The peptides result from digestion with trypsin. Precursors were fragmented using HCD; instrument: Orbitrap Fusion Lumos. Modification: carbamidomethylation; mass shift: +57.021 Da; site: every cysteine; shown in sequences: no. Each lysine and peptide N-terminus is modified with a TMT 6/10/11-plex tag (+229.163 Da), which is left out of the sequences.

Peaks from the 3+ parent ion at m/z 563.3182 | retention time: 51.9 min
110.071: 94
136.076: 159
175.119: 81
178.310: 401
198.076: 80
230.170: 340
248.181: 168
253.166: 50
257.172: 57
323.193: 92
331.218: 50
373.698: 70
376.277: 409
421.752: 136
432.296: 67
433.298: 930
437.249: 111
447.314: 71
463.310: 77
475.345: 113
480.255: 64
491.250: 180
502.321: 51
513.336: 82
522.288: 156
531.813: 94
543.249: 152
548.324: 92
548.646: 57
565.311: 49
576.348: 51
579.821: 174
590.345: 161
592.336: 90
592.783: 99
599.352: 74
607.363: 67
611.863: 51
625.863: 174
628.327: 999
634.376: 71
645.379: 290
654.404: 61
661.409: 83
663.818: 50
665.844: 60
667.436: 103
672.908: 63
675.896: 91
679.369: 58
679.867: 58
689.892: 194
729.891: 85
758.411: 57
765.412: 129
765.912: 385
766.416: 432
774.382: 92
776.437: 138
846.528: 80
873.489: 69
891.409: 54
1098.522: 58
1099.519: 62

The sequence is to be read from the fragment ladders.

With m/z 563.3182 and charge 3+, the precursor has a neutral mass of 1686.933 Da.

y fragments, read from the C-terminus, starting with one water and one proton (19.018):
y1 376.277: +357.259 = K(+229.16)
y2 433.298: +57.021 = G
y3 548.324: +115.026 = D
y4 645.379: +97.055 = P
Subtracting the last y ion from MH+: 1042.56 = a gap, not read here

Here is the b series, read from the N-terminus and starting from a proton (1.007):
b1 331.218: +330.211 = T with the terminal +229.16
b2 491.250: +160.032 = C(+57.02)
b4 774.382: +283.132 = possibly P + W (order not shown)

b 774.382 plus y 645.379 differs from the neutral mass plus two protons by 269.19 = possibly L/I + R (order not shown)

Sequence with mass gaps: TC{283.132}{269.19}PDGK.

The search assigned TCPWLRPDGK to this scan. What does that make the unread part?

283.132 Da is PW, whose residues add up to 283.132.
269.19 Da is LR, whose residues add up to 269.185.
Calculated mass 1686.928 Da; observed 1686.933 Da.

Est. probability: 99%
What each peak is: {"376.28": "y1", "433.30": "y2", "548.32": "y3", "645.38": "y4", "323.19": "y4++", "599.35": "y8++", "679.37": "y9++", "331.22": "b1", "491.25": "b2", "774.38": "b4", "522.29": "b6++", "628.33": "b8++", "590.35": "y8-H2O++", "230.17": "intact tag", "679.87": "y9++ isotope"}